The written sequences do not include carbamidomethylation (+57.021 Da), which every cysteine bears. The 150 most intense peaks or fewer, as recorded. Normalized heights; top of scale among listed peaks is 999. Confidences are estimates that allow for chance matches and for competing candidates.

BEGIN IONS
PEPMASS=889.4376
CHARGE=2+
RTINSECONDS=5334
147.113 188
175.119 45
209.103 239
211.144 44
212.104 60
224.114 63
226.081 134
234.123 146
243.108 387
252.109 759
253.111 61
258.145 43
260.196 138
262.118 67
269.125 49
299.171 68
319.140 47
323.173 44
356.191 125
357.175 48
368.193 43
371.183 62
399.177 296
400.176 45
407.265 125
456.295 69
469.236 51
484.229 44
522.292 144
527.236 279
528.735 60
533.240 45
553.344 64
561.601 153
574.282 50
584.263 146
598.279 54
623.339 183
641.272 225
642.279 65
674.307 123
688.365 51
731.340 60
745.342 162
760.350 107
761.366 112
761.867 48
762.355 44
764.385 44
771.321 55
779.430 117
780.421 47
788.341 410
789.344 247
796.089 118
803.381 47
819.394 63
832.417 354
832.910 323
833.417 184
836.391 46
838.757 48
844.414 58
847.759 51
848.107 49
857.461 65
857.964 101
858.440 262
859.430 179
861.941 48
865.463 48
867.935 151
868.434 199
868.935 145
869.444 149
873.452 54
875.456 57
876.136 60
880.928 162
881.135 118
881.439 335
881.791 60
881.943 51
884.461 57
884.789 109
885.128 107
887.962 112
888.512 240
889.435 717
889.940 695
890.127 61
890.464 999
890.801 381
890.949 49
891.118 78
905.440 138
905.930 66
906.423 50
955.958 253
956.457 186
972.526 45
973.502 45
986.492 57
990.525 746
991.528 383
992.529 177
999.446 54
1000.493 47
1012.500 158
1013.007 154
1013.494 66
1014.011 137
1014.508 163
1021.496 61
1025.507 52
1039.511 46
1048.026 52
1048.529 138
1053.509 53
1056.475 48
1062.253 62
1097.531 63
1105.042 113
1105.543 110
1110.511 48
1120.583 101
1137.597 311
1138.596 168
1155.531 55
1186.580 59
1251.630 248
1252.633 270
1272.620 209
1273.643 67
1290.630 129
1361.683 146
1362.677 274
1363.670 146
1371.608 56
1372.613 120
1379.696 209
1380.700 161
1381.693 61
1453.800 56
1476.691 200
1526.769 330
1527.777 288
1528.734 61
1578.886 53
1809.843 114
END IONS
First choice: (+43.01)-AHFQNFPNGVTDFIK, 0.99
Modified residues: carbamylation on the N-terminus
Formula: C82H116N22O23
Calculated mass: 1776.8584 Da
Share of listed intensity explained: 50%
Cleavages seen: 13 of 14
Taxon: Homo sapiens
Peak assignments: 147.113 y1+ +K | 260.196 y2+ +I | 407.265 y3+ +F | 522.292 y4+ +D | 623.339 y5+ +T | 779.430 y7+ +GV | 990.525 y9+ +PN | 1137.597 y10+ +F | 1251.630 y11+ +N | 1379.696 y12+ +Q | 1526.769 y13+ +F | 832.417 y14++ +H | 252.109 b2+ +(+43.01)-AH | 399.177 b3+ +F | 527.236 b4+ +Q | 641.272 b5+ +N | 788.341 b6+ +F | 999.446 b8+ +PN | 528.735 b9++ +G | 1155.531 b10+ +V | 1371.608 b12+ +TD | 875.456 y8-H2O+ | 973.502 y9-NH3+ | 1361.683 y12-H2O+ | 1362.677 y12-NH3+ | 771.321 b6-NH3+ | 224.114 a2+ | 371.183 a3+ | 760.350 a6+ | 880.928 precursor-NH3++ | 889.435 precursor++ | 212.104 internal PN | 234.123 internal NF-CO | 243.108 internal QN | 258.145 internal GVT | 262.118 internal NF | 269.125 internal PNG | 368.193 internal PNGV | 469.236 internal PNGVT | 584.263 internal PNGVTD | 253.111 b2+ isotope | 400.176 b3+ isotope | 642.279 b5+ isotope | 789.344 b6+ isotope | 889.940 precursor++ isotope | 991.528 y9+ isotope | 992.529 y9+ 2nd isotope | 1138.596 y10+ isotope | 1252.633 y11+ isotope | 1363.670 y12-NH3+ isotope | 1380.700 y12+ isotope | 1381.693 y12+ 2nd isotope | 1527.777 y13+ isotope

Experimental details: Sample source (organism): Homo sapiens. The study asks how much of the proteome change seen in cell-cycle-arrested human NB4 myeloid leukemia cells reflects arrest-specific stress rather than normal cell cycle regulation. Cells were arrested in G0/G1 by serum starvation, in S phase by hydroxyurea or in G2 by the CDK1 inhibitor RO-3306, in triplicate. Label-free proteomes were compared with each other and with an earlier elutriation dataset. Sample conditions: strain: NB4; material: cells; medium: RPMI-1640; method: label-free nanoLC-MS/MS, Q Exactive, Top10 HCD. The digestion used trypsin. Fragment ions were generated by HCD.